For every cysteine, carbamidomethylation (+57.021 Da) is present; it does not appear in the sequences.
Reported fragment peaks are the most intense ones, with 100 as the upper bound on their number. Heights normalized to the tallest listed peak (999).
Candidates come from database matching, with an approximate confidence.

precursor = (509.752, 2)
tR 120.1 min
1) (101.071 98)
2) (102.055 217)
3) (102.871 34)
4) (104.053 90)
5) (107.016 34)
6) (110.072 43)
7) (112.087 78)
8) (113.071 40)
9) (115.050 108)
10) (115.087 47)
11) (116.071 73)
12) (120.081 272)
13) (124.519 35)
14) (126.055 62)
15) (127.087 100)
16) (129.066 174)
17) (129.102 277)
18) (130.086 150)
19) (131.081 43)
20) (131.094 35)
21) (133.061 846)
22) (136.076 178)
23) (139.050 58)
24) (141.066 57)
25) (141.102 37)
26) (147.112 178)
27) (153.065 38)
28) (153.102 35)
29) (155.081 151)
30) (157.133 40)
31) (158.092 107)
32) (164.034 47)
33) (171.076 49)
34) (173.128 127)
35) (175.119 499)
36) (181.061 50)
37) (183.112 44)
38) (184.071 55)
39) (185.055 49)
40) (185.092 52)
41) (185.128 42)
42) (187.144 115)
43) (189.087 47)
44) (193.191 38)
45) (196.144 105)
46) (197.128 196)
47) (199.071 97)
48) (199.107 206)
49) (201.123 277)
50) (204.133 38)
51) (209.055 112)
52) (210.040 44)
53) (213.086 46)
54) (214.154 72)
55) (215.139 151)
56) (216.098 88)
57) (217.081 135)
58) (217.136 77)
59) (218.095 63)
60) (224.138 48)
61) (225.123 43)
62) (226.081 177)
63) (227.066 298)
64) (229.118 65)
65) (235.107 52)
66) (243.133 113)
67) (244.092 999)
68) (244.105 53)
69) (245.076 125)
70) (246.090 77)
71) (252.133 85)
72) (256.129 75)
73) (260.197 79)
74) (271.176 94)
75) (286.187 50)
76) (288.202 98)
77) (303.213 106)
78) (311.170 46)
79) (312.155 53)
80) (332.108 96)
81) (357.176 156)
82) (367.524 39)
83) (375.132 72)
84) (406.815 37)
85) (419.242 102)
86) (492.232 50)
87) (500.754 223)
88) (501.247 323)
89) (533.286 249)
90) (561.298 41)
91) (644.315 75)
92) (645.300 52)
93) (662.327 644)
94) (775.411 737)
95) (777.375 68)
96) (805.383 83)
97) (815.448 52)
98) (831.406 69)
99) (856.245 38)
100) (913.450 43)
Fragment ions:
244.092 → b2+
775.411 → y6+
662.327 → y5+
175.119 → y1+
227.066 → b2-NH3+
533.286 → y4+
102.055 → immonium E
226.081 → b2-H2O+
357.176 → b3+
158.092 → y1-NH3+
419.242 → y3+
101.071 → immonium Q
288.202 → y2+
271.176 → y2-NH3+
104.053 → immonium M
216.098 → a2+
112.087 → immonium R-NH3
644.315 → y5-H2O+
375.132 → internal-ENM
645.300 → y5-NH3+
Putative IDs:
* DQIENMIR 0.99
Modified residues: none | Molecular formula: C41H71N13O15S | Calculated monoisotopic mass: 1017.4913 Da | Cleavages seen: 6 of 7 | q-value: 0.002 | Neutral mass: 1017.489 Da

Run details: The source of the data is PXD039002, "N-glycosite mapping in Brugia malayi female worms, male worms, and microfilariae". Taxon: Brugia malayi. Experimental condition: material: whole worms; time: adult male; treatment: PNGase F deglycosylation in 18O water; extract: total tryptic peptides (no enrichment). Proteins were cut into peptides with trypsin. Spectrometer: Q Exactive.